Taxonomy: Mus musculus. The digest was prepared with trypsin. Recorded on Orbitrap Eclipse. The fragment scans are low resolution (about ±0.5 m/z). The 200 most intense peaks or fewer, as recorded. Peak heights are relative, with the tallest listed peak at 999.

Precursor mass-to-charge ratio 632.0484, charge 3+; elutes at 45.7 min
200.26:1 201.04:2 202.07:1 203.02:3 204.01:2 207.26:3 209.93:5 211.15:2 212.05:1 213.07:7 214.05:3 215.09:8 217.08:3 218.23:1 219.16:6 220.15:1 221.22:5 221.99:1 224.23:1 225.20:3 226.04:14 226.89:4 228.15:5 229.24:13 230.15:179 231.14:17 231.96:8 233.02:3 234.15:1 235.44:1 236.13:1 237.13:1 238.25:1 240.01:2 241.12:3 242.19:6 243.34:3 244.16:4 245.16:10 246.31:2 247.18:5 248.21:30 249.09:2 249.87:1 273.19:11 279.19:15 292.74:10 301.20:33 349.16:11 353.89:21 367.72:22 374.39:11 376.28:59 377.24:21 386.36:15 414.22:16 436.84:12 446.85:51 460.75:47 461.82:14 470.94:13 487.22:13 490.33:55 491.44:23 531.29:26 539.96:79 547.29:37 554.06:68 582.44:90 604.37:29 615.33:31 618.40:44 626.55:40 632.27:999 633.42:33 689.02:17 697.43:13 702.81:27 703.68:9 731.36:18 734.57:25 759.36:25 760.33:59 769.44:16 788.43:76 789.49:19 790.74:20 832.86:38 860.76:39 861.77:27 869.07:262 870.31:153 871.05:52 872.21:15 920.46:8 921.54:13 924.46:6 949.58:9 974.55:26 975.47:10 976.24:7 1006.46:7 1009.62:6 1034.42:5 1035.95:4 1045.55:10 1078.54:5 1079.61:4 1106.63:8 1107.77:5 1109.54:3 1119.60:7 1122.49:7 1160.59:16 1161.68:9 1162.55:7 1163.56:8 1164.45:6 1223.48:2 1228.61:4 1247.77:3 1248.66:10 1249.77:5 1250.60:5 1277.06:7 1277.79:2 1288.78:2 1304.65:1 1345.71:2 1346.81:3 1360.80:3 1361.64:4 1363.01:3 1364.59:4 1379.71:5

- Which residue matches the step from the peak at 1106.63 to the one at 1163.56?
  Here the gap is 56.93, a match for glycine (G) with its residue mass of 57.02.

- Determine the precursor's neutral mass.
  Computed: 1893.123 Da. Method: (m/z − 1.00728) × 3.

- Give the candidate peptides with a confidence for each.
  - [TMT6plex]-FK[TMT6plex]WWGLQNK[TMT6plex] (99%)

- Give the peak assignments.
  349.16 = a1; 367.72 = b2^2; 376.28 = y1; 460.75 = b3^2; 490.33 = y2; 491.44 = y2 M+1; 554.06 = b4^2; 582.44 = b5^2; 618.40 = y3; 702.81 = b7^2; 731.36 = y4; 734.57 = b2; 759.36 = y8^2; 760.33 = b8^2; 788.43 = y5; 789.49 = y5 M+1; 920.46 = b3; 974.55 = y6; 975.47 = y6 M+1; 1106.63 = b4; 1107.77 = b4 M+1; 1160.59 = y7; 1161.68 = y7 M+1; 1163.56 = b5; 1164.45 = b5 M+1

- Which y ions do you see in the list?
  y1, y2, y3, y4, y5, y6, y7 and y8.

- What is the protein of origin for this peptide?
  Phosphatidylinositol transfer protein alpha isoform (Pitpna, P53810), residues 201 to 209.

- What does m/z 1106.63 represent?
  Assignment for m/z 1106.63: b4, i.e. the first 4 residues (FKWW), charge 1+.